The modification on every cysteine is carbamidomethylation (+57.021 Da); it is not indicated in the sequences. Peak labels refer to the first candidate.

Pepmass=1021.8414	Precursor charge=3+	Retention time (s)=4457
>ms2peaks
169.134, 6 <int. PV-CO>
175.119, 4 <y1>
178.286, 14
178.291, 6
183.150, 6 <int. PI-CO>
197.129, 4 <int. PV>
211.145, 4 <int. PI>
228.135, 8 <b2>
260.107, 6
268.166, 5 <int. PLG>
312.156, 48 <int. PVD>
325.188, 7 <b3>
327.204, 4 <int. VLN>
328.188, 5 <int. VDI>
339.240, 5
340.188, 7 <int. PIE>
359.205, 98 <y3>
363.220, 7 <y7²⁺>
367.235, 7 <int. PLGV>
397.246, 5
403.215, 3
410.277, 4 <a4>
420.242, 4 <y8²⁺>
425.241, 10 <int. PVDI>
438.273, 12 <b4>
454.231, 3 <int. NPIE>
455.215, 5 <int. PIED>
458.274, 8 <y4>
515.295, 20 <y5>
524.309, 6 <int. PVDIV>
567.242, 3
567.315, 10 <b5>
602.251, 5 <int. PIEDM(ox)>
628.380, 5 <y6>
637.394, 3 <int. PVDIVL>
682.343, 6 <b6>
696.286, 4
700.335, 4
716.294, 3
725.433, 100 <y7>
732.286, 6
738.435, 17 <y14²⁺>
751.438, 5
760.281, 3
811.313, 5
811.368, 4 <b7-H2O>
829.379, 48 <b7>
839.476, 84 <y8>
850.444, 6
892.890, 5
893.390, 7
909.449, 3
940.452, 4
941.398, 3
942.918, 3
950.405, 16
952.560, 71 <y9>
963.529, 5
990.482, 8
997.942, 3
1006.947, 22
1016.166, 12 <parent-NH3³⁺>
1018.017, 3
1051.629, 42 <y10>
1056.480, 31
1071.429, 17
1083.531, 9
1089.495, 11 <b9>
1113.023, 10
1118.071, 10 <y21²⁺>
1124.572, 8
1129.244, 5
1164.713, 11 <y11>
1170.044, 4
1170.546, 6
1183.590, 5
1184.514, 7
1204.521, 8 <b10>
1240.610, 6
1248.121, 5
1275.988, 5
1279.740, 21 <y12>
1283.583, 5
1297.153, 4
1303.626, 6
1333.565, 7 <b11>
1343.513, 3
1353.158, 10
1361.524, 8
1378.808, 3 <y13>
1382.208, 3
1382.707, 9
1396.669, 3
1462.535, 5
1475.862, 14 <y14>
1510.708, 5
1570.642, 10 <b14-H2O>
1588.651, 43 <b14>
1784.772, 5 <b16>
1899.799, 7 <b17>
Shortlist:
  INPIEDM(ox)PYDEN(-nh3)GTPVDIVLNPLGVPSR	medium, 70%
Observed mass: 3062.502 Da

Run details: Species: Escherichia coli. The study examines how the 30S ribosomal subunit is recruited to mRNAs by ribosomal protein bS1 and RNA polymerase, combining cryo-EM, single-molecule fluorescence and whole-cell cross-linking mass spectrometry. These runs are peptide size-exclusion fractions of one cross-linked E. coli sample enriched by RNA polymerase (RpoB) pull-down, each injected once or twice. Sample details: fraction: peptide SEC fraction 5. Protease: trypsin. How were the spectra acquired? On Orbitrap Fusion Lumos, using HCD.